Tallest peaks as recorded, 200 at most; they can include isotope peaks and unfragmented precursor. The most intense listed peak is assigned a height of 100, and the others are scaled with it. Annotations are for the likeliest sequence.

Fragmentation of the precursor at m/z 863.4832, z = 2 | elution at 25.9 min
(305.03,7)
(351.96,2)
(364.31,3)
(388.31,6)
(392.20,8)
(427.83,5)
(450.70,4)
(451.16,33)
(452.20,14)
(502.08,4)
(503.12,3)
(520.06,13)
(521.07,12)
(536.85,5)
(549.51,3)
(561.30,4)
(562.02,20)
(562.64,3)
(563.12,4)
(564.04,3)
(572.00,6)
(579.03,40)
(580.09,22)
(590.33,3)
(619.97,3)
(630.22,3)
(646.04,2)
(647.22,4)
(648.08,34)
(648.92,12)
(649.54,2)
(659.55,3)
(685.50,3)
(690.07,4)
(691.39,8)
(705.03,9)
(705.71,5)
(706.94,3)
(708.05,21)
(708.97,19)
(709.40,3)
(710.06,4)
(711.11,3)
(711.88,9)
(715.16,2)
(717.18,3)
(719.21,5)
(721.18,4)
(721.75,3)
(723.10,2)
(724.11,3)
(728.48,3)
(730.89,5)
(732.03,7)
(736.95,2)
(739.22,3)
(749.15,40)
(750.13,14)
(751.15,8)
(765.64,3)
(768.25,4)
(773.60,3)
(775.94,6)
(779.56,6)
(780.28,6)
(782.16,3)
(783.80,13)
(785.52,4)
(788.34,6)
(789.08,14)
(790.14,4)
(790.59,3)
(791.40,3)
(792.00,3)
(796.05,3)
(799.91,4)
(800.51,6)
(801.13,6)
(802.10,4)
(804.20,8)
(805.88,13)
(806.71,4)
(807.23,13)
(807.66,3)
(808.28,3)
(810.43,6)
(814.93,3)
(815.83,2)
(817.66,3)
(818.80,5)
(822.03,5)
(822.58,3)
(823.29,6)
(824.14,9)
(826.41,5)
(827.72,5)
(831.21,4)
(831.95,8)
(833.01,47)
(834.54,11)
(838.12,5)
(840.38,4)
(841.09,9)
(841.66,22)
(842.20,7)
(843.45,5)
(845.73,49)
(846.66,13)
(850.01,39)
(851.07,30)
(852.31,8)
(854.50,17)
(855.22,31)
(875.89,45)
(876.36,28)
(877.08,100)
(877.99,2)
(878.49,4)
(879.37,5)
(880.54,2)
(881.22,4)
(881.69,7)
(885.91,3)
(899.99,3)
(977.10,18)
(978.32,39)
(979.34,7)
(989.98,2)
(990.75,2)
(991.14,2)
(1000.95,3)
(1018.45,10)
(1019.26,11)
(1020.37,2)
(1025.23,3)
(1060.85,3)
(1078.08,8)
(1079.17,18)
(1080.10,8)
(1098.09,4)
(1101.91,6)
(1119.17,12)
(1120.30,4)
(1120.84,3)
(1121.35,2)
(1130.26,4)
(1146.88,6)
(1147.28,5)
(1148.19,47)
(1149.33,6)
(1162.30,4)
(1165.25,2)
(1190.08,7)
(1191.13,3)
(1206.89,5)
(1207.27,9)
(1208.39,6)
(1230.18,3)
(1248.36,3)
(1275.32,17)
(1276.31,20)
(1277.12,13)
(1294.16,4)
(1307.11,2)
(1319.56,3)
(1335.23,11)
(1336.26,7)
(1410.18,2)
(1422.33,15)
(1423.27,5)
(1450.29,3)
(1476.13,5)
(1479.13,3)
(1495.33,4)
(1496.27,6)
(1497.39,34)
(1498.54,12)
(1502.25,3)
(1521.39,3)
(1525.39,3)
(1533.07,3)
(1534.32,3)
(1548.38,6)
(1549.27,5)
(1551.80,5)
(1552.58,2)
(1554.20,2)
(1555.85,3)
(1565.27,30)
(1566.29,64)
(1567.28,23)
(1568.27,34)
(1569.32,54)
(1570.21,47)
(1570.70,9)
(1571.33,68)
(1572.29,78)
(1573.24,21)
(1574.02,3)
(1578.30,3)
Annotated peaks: 451.16 -> y1, 502.08 -> b2-H2O, 520.06 -> b2, 562.02 -> y2-NH3, 579.03 -> y2, 648.08 -> b3, 648.92 -> b3+i, 708.05 -> y3, 721.18 -> a4, 749.15 -> b4, 750.13 -> b4+i, 850.01 -> b5, 854.50 -> prec-H2O^2, 855.22 -> prec-NH3^2, 876.36 -> y5, 977.10 -> y6, 1018.45 -> b7, 1147.28 -> b8, 1275.32 -> b9
Call: (tmtpro)-SQQTTPAEQK(tmtpro) 0.99
Modifications: a TMTpro tag on the N-terminus and a TMTpro tag on K10
Precursor mass error: -2.1 ppm
Bond coverage: 7 of 9
Stretches of unproven order: S1-Q2, P6-A7

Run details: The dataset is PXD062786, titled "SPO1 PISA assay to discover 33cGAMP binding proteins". The sample is from Bacillus phage SPO1. Infected lysate plus ligand (200 µM) heated 48–58 °C; soluble fraction reduced, alkylated, precipitated, trypsin/LysC digested, TMTpro 16-plex labelled, pooled, high-pH fractionated (6); Orbitrap Eclipse with FAIMS, 180-min nanoLC, SPS-MS3 quantification. Conditions of this sample: material: phage-infected cell lysate; extract: soluble protein after heat treatment (PISA); multiplexed conditions: buffer control, 3′3′-cGAMP 200 µM, 3′3′-cGG 200 µM; heat gradient 48–58 °C. Peptides were produced with trypsin as the protease. Acquired on Orbitrap Eclipse with CID. Low-resolution MS/MS; allow 0.5 m/z on fragment masses.